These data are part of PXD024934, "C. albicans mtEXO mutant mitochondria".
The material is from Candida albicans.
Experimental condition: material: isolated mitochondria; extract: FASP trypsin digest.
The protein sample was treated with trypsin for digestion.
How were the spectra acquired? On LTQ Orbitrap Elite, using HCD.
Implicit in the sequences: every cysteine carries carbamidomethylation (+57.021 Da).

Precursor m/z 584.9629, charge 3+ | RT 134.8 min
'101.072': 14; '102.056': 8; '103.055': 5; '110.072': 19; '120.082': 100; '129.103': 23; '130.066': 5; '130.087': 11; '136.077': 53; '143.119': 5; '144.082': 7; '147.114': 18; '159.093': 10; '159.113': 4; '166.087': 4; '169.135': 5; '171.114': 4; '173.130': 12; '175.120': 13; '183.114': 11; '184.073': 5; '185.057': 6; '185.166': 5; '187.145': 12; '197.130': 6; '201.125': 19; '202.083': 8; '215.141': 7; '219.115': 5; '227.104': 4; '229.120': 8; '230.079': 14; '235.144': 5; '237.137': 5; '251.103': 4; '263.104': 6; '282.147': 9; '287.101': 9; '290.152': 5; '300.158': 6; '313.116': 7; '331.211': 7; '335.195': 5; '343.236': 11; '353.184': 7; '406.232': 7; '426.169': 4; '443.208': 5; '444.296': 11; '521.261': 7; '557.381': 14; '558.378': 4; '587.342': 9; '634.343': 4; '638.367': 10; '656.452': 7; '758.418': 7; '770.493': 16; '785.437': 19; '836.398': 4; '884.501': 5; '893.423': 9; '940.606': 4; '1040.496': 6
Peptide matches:
* NDTIFDYVFGTHPVK (0.90)
Elemental formula: C82H117N19O24
Theoretical neutral mass: 1751.8519 Da
Precursor error: +8.5 ppm
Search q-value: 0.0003
Protein's organism: Candida albicans
Neutral mass: 1751.867 Da
Residues whose order the peaks leave open: N1-D2, T3-Y7, G10-H12, P13-V14
Marked peaks: imm H = 110.072 | imm F = 120.082 | y(1)-H2O = 129.103 | y(1)-NH3 = 130.087 | imm Y = 136.077 | y(1) = 147.114 | int(PV-CO) = 169.135 | int(TI-CO) = 187.145 | int(PV) = 197.130 | a(2) = 202.083 | int(TI) = 215.141 | b(2) = 230.079 | int(FD) = 263.104 | b(3)-H2O = 313.116 | y(3) = 343.236 | int(FDY) = 426.169 | int(FGTH) = 443.208 | y(6) = 638.367 | y(7) = 785.437 | y(8) = 884.501